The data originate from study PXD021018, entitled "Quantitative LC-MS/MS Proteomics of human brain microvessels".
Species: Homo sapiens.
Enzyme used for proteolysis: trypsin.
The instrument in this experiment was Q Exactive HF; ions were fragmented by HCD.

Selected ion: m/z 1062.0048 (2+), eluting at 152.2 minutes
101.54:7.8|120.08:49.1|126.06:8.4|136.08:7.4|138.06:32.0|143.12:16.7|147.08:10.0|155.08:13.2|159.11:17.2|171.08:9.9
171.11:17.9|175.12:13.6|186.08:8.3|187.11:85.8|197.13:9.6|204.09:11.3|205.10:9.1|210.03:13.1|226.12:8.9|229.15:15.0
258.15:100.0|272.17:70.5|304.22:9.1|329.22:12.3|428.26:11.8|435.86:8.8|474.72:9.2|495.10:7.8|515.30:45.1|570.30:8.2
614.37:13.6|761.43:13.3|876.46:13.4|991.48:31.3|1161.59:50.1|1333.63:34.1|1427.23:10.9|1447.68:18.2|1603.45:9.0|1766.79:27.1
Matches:
* SVAVGDFNGDGIDDFVSGVPR (very strong, 99%)
PTMs: none; Elemental formula: C92H139N25O33; Calculated mass: 2121.9967 Da; Mass error: -0.8 ppm; Bond coverage: 14 of 20; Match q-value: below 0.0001; Species: Homo sapiens; Termini: one end was not made by the enzyme
Annotated peaks: imm(F) at 120.08; int(VA-CO) at 143.12; a(2) at 159.11; int(VA) at 171.11; y(1) at 175.12; b(2) at 187.11; int(VP) at 197.13; b(3) at 258.15; y(2) at 272.17; y(4) at 428.26; y(5) at 515.30; y(6) at 614.37; y(7) at 761.43; y(8) at 876.46; y(9) at 991.48; y(11) at 1161.59; y(13) at 1333.63; y(14) at 1447.68; y(17) at 1766.79